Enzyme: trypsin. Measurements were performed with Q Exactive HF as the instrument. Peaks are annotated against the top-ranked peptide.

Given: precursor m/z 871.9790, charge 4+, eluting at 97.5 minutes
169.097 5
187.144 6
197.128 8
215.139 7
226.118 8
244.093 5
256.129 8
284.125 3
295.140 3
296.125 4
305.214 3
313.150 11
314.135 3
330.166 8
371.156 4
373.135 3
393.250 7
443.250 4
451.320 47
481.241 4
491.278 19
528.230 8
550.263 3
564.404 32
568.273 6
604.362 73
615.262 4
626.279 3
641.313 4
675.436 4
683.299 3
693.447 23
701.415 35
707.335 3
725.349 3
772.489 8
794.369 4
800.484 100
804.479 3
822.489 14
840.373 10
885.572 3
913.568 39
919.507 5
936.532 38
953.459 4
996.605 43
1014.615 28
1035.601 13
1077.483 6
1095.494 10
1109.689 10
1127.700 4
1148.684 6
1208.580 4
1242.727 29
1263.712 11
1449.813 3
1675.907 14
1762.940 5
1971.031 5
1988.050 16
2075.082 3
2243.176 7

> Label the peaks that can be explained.
451.32 (y1 +K(tmtpro)), 564.40 (y2 +L), 693.45 (y3 +E), 822.49 (y4 +E), 936.53 (y5 +N), 1035.60 (y6 +V), 1148.68 (y7 +L), 1263.71 (y8 +D), 1449.81 (y10 +SV), 1675.91 (y12 +PE), 1762.94 (y13 +S), 1988.05 (y15 +PQ), 2075.08 (y16 +S), 2243.18 (y18 +PA), 491.28 (b2 +(tmtpro)-AD), 604.36 (b3 +L), 701.42 (b4 +P), 800.48 (b5 +V), 913.57 (b6 +I), 1014.62 (b7 +T), 1127.70 (b8 +I), 1242.73 (b9 +D), 675.44 (y3-H2O), 804.48 (y4-H2O), 919.51 (y5-NH3), 1971.03 (y15-NH3), 996.61 (b7-H2O), 1109.69 (b8-H2O), 772.49 (a5), 885.57 (a6), 169.10 (internal-PA), 187.14 (internal-IT-CO), 197.13 (internal-PV), 215.14 (internal-IT), 226.12 (internal-PQ), 244.09 (internal-NE), 256.13 (internal-PAS), 284.13 (internal-DPA), 295.14 (internal-SPQ-H2O), 296.13 (internal-SPE-H2O), 313.15 (internal-SPQ), 314.14 (internal-SPE), 330.17 (internal-TID), 371.16 (internal-DPAS), 373.14 (internal-NEE), 443.25 (internal-ITID), 481.24 (internal-PASPQ), 528.23 (internal-PESVD), 568.27 (internal-PASPQS), 626.28 (internal-PQSPES), 641.31 (internal-PESVDL), 305.21 (intact tag)

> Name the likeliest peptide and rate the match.
(tmtpro)-ADLPVITIDPASPQSPESVDLVNEELK(tmtpro) (99%)